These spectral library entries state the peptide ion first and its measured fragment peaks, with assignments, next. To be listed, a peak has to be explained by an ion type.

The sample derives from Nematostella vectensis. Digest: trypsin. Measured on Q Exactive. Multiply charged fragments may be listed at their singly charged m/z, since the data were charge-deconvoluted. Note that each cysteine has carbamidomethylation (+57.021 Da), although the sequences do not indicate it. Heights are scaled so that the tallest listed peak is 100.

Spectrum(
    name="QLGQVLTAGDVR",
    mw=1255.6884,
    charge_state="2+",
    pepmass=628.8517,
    mz_array=[101.07, 158.09, 173.09, 175.12, 186.09, 214.15, 224.14, 225.12, 242.15, 274.19, 299.17, 409.22, 410.20, 446.23, 509.27, 517.28, 618.32, 731.40, 830.47, 1015.56, 1128.63],
    intensity_array=[16, 6, 4, 7, 29, 48, 7, 8, 14, 100, 24, 4, 27, 5, 13, 8, 64, 65, 25, 36, 5],
    ann=["a1", "y1-NH3", "int. TA", "y1", "int. GQ", "a2", "b2-H2O", "b2-NH3", "b2", "y2", "b3", "b4-H2O", "b4-NH3", "y4", "b5-NH3", "y5", "y6", "y7", "y8", "y10", "y11"]
)
Reliability: 0.99

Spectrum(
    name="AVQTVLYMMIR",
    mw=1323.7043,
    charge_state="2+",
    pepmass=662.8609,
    mz_array=[299.17, 382.21, 400.21, 419.24, 481.28, 550.29, 713.34, 826.43, 925.50, 1026.55, 1136.60, 1154.61],
    intensity_array=[13, 19, 8, 6, 15, 14, 52, 100, 27, 45, 31, 18],
    ann=["b3", "b4-H2O", "b4", "y3", "b5-H2O", "y4", "y5", "y6", "y7", "y8", "y9-H2O", "y9"]
)
Reliability: 0.99